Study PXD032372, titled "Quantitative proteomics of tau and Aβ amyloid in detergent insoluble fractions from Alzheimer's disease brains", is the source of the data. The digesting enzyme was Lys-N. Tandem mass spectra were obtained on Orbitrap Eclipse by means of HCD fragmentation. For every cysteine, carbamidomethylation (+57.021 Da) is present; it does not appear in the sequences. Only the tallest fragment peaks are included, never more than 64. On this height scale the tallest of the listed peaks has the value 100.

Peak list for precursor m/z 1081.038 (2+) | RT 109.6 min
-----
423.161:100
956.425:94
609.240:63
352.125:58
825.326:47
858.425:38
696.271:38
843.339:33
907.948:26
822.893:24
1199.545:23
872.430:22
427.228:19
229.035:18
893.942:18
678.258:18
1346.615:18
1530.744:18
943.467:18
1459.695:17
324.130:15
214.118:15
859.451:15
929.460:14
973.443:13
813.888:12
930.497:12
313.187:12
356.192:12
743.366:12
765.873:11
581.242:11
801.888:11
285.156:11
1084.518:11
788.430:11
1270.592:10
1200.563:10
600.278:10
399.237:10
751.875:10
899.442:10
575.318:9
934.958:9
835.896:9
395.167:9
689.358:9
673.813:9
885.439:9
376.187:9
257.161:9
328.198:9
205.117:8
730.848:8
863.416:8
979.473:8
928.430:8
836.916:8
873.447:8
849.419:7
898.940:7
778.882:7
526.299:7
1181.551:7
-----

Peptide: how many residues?
The peptide has 21 residues.

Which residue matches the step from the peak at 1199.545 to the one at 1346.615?
A gap of 147.070 fits phenylalanine (F), residue mass 147.068.

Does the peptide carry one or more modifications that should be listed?
Yes. Modification(s): acetylation on the N-terminus.

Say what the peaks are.
205.117,y_2 +VS
352.125,b_3 +(ac)-GDH
423.161,b_4 +A
609.240,b_5 +W
696.271,b_6 +S
843.339,b_7 +F
956.425,b_8 +L
1084.518,b_9 +K
1199.545,b_10 +D
600.278,b_10++
1346.615,b_11 +F
673.813,b_11++
1459.695,b_12 +L
1530.744,b_13 +A
765.873,b_13++
822.893,b_15++ +GG
872.430,b_16++ +V
907.948,b_17++ +A
943.467,b_18++ +A
678.258,b_6-H2O
825.326,b_7-H2O
1181.551,b_10-H2O
813.888,b_15-H2O++
863.416,b_16-H2O++
898.940,b_17-H2O++
899.442,b_17-NH3++
934.958,b_18-NH3++
324.130,a_3
395.167,a_4
581.242,a_5
928.430,a_8
214.118,internal-GGV
285.156,internal-AGGV
313.187,internal-VAAA
376.187,internal-DFL

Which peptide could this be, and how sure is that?
* (ac)-GDHAWSFLKDFLAGGVAAAVS	near certain

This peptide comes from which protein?
ADP/ATP translocase 1 (SLC25A4, P12235), residues 2 to 22.

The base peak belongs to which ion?
The signal at m/z 423.161 corresponds to b_4, namely the first 4 residues (GDHA), charge 1+.

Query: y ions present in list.
y2.

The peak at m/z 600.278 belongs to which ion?
m/z 600.278 is labelled b_10++, which refers to the first 10 residues (GDHAWSFLKD), charge 2+.